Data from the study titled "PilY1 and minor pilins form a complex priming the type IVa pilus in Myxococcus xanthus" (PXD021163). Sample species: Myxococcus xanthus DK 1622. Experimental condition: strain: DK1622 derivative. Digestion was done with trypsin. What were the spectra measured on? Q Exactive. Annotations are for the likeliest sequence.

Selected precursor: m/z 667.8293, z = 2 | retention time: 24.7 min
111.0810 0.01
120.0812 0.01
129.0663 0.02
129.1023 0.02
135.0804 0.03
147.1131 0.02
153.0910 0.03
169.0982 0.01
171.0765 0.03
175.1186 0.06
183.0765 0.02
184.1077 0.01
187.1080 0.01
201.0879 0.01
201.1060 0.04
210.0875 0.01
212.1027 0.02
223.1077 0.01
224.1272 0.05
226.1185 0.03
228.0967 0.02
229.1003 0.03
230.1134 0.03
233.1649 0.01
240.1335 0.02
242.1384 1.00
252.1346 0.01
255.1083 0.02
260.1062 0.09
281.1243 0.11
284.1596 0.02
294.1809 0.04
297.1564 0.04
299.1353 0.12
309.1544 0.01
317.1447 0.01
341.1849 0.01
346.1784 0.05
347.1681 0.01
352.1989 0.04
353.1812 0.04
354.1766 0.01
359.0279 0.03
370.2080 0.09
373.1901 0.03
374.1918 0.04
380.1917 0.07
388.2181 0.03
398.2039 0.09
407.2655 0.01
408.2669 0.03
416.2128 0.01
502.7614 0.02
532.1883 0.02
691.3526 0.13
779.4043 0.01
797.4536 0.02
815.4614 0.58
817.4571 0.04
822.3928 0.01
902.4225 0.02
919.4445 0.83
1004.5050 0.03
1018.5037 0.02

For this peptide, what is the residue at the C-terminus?
R (arginine).

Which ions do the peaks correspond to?
b2 = 129.0663 | y1 = 175.1186 | b3-H2O = 212.1027 | b3 = 230.1134 | internal SVP = 284.1596 | b4-H2O = 299.1353 | b4 = 317.1447 | y6^2+ = 346.1784 | internal PQGA = 354.1766 | a5 = 388.2181 | b5-H2O = 398.2039 | b5 = 416.2128 | y6 = 691.3526 | y7 = 822.3928 | y8-NH3 = 902.4225 | y8 = 919.4445 | y9 = 1018.5037

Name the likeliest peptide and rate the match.
AGTSVPMPQGAYR
Certainty: near certain

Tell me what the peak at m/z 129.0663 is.
You are looking at b2 at m/z 129.0663, which corresponds to the first 2 residues (AG), charge 1+.

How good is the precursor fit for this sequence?
The calculated value is m/z 667.8297, and the resulting error is -0.6 ppm.